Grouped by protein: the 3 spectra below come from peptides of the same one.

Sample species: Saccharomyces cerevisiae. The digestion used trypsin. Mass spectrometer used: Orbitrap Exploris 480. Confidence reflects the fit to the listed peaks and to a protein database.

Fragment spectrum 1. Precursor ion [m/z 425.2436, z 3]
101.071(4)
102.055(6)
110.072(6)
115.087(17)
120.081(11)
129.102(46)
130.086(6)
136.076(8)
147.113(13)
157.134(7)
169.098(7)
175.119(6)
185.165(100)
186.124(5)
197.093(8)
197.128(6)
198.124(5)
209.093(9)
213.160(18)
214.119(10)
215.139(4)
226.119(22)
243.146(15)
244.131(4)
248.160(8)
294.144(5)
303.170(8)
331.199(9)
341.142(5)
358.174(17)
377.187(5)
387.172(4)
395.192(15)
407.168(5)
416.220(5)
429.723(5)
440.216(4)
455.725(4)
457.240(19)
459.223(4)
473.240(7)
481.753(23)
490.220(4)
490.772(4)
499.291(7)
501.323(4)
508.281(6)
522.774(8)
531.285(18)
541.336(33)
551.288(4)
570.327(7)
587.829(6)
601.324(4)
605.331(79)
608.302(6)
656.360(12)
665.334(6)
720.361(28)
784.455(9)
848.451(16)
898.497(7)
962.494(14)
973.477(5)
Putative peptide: VIVNKDPIM[Oxidation]TK
Posterior probability: 0.99
Explained peaks:
101.071(4) ?
102.055(6) ?
110.072(6) ?
115.087(17) ?
120.081(11) ?
129.102(46) y1-H2O
130.086(6) y1-NH3
136.076(8) ?
147.113(13) y1
157.134(7) ?
169.098(7) ?
175.119(6) ?
185.165(100) a2
186.124(5) VN-CO internal
197.093(8) ?
197.128(6) ?
198.124(5) ?
209.093(9) ?
213.160(18) b2
214.119(10) VN internal
215.139(4) ?
226.119(22) ?
243.146(15) NK internal
244.131(4) KD internal
248.160(8) y2
294.144(5) ?
303.170(8) y5²⁺
331.199(9) y3-CH4SO
341.142(5) ?
358.174(17) NKD internal
377.187(5) y3-H2O
387.172(4) ?
395.192(15) y3
407.168(5) ?
416.220(5) y7-NH3²⁺
429.723(5) ?
440.216(4) ?
455.725(4) ?
457.240(19) VNKD internal
459.223(4) PIM[Oxidation]T internal
473.240(7) y8-NH3²⁺
481.753(23) y8²⁺
490.220(4) ?
490.772(4) ?
499.291(7) y9-CH4SO²⁺
501.323(4) ?
508.281(6) y4
522.774(8) y9-NH3²⁺
531.285(18) y9²⁺
541.336(33) y5-CH4SO
551.288(4) ?
570.327(7) ?
587.829(6) y10²⁺
601.324(4) ?
605.331(79) y5
608.302(6) ?
656.360(12) y6-CH4SO
665.334(6) ?
720.361(28) y6
784.455(9) y7-CH4SO
848.451(16) y7
898.497(7) y8-CH4SO
962.494(14) y8
973.477(5) ?

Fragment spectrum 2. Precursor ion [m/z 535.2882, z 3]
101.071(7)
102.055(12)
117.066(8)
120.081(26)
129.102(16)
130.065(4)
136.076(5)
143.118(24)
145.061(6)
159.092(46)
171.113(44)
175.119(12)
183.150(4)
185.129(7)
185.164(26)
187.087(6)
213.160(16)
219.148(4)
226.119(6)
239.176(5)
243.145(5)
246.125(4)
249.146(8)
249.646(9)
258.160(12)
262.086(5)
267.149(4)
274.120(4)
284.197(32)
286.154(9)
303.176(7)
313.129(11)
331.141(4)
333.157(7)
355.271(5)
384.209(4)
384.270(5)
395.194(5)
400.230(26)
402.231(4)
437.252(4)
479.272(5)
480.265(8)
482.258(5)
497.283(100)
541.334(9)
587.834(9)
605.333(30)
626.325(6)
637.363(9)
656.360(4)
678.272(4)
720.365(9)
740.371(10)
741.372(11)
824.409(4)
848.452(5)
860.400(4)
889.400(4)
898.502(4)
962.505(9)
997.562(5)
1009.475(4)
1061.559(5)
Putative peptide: GSWVIVNKDPIM[Oxidation]TK
Posterior probability: 0.99
Explained peaks:
101.071(7) ?
102.055(12) ?
117.066(8) a2
120.081(26) ?
129.102(16) y1-H2O
130.065(4) ?
136.076(5) ?
143.118(24) ?
145.061(6) b2
159.092(46) W immonium
171.113(44) ?
175.119(12) ?
183.150(4) ?
185.129(7) ?
185.164(26) ?
187.087(6) ?
213.160(16) ?
219.148(4) ?
226.119(6) ?
239.176(5) ?
243.145(5) ?
246.125(4) ?
249.146(8) ?
249.646(9) ?
258.160(12) ?
262.086(5) ?
267.149(4) ?
274.120(4) ?
284.197(32) ?
286.154(9) ?
303.176(7) y5²⁺
313.129(11) b3-H2O
331.141(4) b3
333.157(7) ?
355.271(5) ?
384.209(4) ?
384.270(5) ?
395.194(5) y3
400.230(26) ?
402.231(4) ?
437.252(4) ?
479.272(5) ?
480.265(8) ?
482.258(5) ?
497.283(100) ?
541.334(9) y5-CH4SO
587.834(9) y10²⁺
605.333(30) y5
626.325(6) ?
637.363(9) y11²⁺
656.360(4) y6-CH4SO
678.272(4) ?
720.365(9) y6
740.371(10) ?
741.372(11) ?
824.409(4) ?
848.452(5) y7
860.400(4) ?
889.400(4) ?
898.502(4) y8-CH4SO
962.505(9) y8
997.562(5) y9-CH4SO
1009.475(4) ?
1061.559(5) y9

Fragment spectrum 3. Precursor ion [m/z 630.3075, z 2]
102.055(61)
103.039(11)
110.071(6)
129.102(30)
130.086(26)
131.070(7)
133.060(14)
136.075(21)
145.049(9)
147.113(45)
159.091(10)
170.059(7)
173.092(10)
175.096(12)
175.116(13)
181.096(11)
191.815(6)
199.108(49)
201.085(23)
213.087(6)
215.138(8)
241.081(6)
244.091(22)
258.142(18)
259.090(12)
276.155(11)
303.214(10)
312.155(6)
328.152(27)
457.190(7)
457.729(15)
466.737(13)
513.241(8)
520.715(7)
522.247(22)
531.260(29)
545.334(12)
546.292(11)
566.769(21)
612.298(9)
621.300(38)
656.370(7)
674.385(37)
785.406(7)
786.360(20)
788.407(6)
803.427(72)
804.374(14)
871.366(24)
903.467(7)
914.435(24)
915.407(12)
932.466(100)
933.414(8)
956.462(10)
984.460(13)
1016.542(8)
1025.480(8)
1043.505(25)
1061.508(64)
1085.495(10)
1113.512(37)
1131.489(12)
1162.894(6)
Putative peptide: [Formyl]-VAEEEERLEK
Posterior probability: 0.85
Explained peaks:
102.055(61) E immonium
103.039(11) ?
110.071(6) ?
129.102(30) y1-H2O
130.086(26) y1-NH3
131.070(7) ?
133.060(14) ?
136.075(21) ?
145.049(9) ?
147.113(45) y1
159.091(10) ?
170.059(7) ?
173.092(10) AE-CO internal
175.096(12) ?
175.116(13) ?
181.096(11) b2-H2O
191.815(6) ?
199.108(49) b2
201.085(23) AE internal
213.087(6) ?
215.138(8) ?
241.081(6) EE-H2O internal
244.091(22) ?
258.142(18) y2-H2O
259.090(12) EE internal
276.155(11) y2
303.214(10) ?
312.155(6) ?
328.152(27) b3
457.190(7) b4
457.729(15) y7-H2O²⁺
466.737(13) y7²⁺
513.241(8) ?
520.715(7) ?
522.247(22) y8-H2O²⁺
531.260(29) y8²⁺
545.334(12) y4
546.292(11) ?
566.769(21) y9²⁺
612.298(9) ?
621.300(38) precursor-H2O²⁺
656.370(7) y5-H2O
674.385(37) y5
785.406(7) y6-H2O
786.360(20) ?
788.407(6) ?
803.427(72) y6
804.374(14) ?
871.366(24) b7
903.467(7) ?
914.435(24) ?
915.407(12) ?
932.466(100) y7
933.414(8) ?
956.462(10) a8
984.460(13) b8
1016.542(8) ?
1025.480(8) ?
1043.505(25) y8-H2O
1061.508(64) y8
1085.495(10) ?
1113.512(37) b9
1131.489(12) ?
1162.894(6) ?

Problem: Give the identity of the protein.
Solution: Respiratory supercomplex factor 2, mitochondrial (RCF2, P53721).

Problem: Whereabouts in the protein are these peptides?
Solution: GSWVIVNKDPIMTK (130-143), VIVNKDPIMTK (133-143), VAEEEERLEK (194-203).

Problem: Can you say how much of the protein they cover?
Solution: 11%, that is 24 of 224 residues.